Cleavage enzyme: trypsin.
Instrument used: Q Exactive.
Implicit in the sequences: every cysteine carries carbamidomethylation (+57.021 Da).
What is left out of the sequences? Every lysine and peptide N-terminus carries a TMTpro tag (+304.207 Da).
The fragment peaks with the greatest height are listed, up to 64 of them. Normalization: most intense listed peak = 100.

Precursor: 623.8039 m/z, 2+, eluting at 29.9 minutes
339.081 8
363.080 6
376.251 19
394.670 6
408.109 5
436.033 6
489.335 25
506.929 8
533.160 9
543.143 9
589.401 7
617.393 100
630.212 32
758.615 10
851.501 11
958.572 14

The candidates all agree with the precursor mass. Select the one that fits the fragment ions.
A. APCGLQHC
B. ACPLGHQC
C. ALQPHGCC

C; ALQPHGCC. A count of matched b and y ions gives 1 for A, 1 for B and 7 for C.

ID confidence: 0.99
Ion assignments: 339.08: y2, 376.25: b1, 489.34: b2, 533.16: y4, 589.40: a3, 617.39: b3, 630.21: y5, 851.50: b5